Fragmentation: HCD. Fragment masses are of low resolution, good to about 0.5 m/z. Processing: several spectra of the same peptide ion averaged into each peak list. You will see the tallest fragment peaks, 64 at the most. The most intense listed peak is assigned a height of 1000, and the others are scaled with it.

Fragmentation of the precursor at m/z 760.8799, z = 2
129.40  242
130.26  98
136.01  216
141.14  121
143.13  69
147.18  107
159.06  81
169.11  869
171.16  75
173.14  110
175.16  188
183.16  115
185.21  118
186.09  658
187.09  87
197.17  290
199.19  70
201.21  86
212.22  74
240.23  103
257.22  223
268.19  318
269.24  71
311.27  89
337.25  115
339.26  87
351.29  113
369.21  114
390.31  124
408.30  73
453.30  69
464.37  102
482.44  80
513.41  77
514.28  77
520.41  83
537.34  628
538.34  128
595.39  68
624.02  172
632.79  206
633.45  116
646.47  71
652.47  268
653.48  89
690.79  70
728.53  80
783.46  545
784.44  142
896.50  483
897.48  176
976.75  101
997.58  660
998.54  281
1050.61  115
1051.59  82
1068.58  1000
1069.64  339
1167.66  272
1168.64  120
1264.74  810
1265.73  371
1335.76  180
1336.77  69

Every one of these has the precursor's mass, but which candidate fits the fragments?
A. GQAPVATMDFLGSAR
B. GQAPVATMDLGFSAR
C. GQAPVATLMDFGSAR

Answer: C

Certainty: firm
Labelled peaks:
ion	m/z
b2-NH3	169.11
y1	175.16
b2	186.09
b3-NH3	240.23
b3	257.22
b4-NH3	337.25
y4	390.31
b5	453.30
y5-NH3	520.41
y5	537.34
y5 13C	538.34
y12-H2O++	624.02
y6	652.47
y6 13C	653.48
y7	783.46
y7 13C	784.44
y8	896.50
y8 13C	897.48
y9	997.58
y9 13C	998.54
y10-H2O	1050.61
y10	1068.58
y10 13C	1069.64
y11	1167.66
y11 13C	1168.64
y12	1264.74
y12 13C	1265.73
y13	1335.76
y13 13C	1336.77